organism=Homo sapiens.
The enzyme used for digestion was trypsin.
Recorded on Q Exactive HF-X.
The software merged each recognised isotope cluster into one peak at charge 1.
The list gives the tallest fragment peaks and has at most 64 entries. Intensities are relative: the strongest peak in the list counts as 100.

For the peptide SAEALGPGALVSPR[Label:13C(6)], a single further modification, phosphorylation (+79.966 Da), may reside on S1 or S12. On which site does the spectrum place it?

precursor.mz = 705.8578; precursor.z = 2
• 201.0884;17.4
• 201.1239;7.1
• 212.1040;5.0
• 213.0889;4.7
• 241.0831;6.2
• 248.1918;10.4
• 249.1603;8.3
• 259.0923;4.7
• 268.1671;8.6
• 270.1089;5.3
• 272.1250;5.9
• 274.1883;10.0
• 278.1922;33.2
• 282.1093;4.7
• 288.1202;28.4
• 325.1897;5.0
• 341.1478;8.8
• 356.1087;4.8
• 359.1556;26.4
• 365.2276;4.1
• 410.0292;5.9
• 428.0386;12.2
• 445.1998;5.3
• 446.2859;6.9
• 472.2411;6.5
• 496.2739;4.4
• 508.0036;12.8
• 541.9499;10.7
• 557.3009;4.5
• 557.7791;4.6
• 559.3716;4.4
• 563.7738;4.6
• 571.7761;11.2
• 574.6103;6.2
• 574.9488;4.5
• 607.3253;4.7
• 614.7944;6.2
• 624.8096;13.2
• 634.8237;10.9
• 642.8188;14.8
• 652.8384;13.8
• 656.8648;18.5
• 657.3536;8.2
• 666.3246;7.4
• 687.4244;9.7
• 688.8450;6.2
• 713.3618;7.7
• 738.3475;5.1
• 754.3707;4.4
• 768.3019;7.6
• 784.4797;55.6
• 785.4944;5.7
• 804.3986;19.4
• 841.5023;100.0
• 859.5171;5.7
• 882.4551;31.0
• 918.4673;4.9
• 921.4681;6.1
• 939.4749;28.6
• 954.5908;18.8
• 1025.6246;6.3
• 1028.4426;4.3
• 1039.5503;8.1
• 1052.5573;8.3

Take b3 at 288.1202, y8 at 882.4551 and y9 at 939.4749: this evidence fits S12 and not S1. SAEALGPGALVS[Phospho]PR[Label:13C(6)], modified at S12.

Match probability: 99%
Annotated peaks: y2 278.19 | y3 445.20 | y5 657.35 | y8 882.46 | y9 939.47 | y10 1052.56 | b3 288.12 | b4 359.16 | b5 472.24 | b9 754.37 | y4-H3PO4 446.29 | y5-H3PO4 559.37 | y7-H3PO4 687.42 | y8-H3PO4 784.48 | y9-H3PO4 841.50 | y9-H2O 921.47 | y10-H3PO4 954.59 | y11-H3PO4 1025.62 | b3-H2O 270.11 | b4-H2O 341.15 | p-H3PO4^2 656.86 | int AE 201.09 | int GPG 212.10 | int LGP 268.17 | int AEA 272.13 | int LGPG 325.19 | y8-H3PO4+i 785.49